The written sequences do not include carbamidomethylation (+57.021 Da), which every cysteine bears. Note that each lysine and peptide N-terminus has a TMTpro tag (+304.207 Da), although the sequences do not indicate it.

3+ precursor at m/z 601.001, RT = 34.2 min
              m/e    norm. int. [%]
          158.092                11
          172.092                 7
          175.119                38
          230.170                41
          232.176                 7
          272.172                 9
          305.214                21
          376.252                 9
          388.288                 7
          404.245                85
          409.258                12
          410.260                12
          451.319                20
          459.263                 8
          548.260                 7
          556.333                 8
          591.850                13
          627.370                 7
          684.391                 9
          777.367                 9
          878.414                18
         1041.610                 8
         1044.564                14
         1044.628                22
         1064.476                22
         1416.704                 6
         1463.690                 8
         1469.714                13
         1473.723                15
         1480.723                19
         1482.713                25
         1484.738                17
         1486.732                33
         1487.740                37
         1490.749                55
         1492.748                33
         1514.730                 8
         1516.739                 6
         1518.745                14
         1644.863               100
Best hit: KGETSAANMQR (99%)
Modifications: only the fixed ones; Monoisotopic mass: 1799.9809 Da; Bond coverage: 8 of 10; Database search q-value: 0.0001; Observed mass: 1799.981 Da; Residues whose order the peaks leave open: G2-E3, M9-Q10
Interpreted peaks:
ion	m/z
y1+	175.12
y4+	548.26
y7+	777.37
y8+	878.41
y10+	1064.48
b5++	556.33
b6++	591.85
b7++	627.37
b8++	684.39
y1-NH3+	158.09
tag ion	305.21

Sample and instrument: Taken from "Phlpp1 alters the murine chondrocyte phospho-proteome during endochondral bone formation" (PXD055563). The origin of the sample is Mus musculus. Conditions of this sample: material: chondrocytes; extract: total protein (unenriched); fraction: 07. Cleaved with trypsin. Acquisition instrument: Orbitrap Fusion Lumos.